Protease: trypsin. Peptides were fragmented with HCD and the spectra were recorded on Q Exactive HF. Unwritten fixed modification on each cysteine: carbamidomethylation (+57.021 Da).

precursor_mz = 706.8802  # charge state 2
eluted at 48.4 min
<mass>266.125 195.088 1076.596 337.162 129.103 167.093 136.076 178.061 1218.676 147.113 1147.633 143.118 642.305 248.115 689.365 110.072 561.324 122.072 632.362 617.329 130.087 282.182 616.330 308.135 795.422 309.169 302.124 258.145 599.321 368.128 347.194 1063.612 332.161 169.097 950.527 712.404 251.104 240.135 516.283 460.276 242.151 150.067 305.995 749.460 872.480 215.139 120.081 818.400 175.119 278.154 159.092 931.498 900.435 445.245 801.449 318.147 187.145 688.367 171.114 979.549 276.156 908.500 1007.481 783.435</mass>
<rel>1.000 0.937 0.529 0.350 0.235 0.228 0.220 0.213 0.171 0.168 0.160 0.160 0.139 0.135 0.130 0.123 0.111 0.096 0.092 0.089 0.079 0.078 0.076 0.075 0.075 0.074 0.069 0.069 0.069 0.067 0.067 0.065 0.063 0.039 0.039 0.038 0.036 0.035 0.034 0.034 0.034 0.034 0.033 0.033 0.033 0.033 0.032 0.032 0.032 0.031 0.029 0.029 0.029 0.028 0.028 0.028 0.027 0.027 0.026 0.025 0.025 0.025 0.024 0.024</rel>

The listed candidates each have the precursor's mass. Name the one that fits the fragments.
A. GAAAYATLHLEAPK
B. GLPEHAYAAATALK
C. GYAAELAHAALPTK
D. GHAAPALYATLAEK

Option D. b and y ions with a match: 2 for A, 2 for B, 2 for C and 15 for D.

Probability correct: 0.99
Peak assignments: 266.125 -> b3, 195.088 -> b2, 1076.596 -> y10, 337.162 -> b4, 129.103 -> y1-H2O, 167.093 -> a2, 136.076 -> Imm-Y, 1218.676 -> y12, 147.113 -> y1, 1147.633 -> y11, 248.115 -> b3-H2O, 110.072 -> Imm-H, 561.324 -> y5, 632.362 -> y6, 617.329 -> int. PALYAT, 130.087 -> y1-NH3, 282.182 -> int. PAL, 795.422 -> y7, 309.169 -> a4, 258.145 -> y2-H2O, 347.194 -> y3, 169.097 -> int. AP, 240.135 -> int. AAP, 516.283 -> int. PALYA, 460.276 -> y4, 215.139 -> int. TL, 445.245 -> int. PALY, 187.145 -> int. TL-CO, 979.549 -> y9, 276.156 -> y2, 908.500 -> y8